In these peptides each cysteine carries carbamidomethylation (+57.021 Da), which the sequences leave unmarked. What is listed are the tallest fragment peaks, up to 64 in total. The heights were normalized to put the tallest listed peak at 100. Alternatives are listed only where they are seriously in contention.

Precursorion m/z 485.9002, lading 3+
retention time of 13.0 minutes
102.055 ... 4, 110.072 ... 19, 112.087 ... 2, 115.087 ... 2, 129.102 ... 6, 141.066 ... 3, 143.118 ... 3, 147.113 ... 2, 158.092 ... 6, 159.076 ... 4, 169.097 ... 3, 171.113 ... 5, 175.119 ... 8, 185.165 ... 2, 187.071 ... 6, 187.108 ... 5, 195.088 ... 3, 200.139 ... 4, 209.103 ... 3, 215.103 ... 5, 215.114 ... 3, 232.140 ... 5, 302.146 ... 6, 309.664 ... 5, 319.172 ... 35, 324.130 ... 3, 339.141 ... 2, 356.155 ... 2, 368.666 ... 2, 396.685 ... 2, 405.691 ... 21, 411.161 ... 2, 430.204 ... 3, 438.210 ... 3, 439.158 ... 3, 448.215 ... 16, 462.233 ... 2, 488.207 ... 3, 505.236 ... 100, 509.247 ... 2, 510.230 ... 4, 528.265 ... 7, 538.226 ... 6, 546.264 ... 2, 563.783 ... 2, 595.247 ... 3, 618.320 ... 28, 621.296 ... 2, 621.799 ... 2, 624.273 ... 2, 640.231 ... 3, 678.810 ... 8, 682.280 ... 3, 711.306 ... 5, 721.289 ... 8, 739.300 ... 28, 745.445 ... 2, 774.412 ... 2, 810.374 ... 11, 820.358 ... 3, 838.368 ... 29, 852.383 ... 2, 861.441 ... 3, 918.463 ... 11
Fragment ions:
  175.119 y(1) +R
  232.140 y(2) +G
  319.172 y(3) +S
  448.215 y(4) +E
  505.236 y(5) +G
  618.320 y(6) +L
  309.664 y(6) 2+
  774.412 y(8) +GV
  861.441 y(9) +S
  918.463 y(10) +G
  528.265 y(11) 2+ +H
  563.783 y(12) 2+ +A
  621.296 y(13) 2+ +D
  678.810 y(14) 2+ +D
  215.103 b(2) +VD
  538.226 b(5) +DAH
  595.247 b(6) +G
  682.280 b(7) +S
  739.300 b(8) +G
  838.368 b(9) +V
  158.092 y(1)-NH3
  215.114 y(2)-NH3
  302.146 y(3)-NH3
  430.204 y(4)-H2O
  488.207 y(5)-NH3
  721.289 b(8)-H2O
  820.358 b(9)-H2O
  187.108 a(2)
  510.230 a(5)
  711.306 a(8)
  810.374 a(9)
  143.118 internal-LG-CO
  159.076 internal-DA-CO
  171.113 internal-LG
  187.071 internal-DA
  195.088 internal-HG
  209.103 internal-AH
  324.130 internal-DAH
  339.141 internal-HGSG
  439.158 internal-DDAH
  102.055 Imm-E
  110.072 Imm-H
  112.087 Imm-R-NH3
  621.799 y(13) 2+ isotope
Interpretation: VDDAHGSGVLGESGR 99%
Monoisotopic mass: 1454.6750 Da
From protein: 8-amino-7-ketopelargonate synthase (SAMN05660923_01919, A0A1H2ZYZ6)
Protein's organism: Tepidimicrobium xylanilyticum
Measured neutral mass: 1454.679 Da
Cleavage: one end was not made by the enzyme

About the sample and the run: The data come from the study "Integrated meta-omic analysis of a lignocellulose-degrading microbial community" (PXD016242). Sample details: organism: SEM1b microbial consortium (Ruminiclostridium thermocellum, Coprothermobacter proteolyticus, Methanothermobacter thermautotrophicus and others); material: cells from culture; medium: spruce cellulose medium; time: 38 h. Cleavage enzyme: trypsin. Note that the data were acquired on Q Exactive with HCD fragmentation.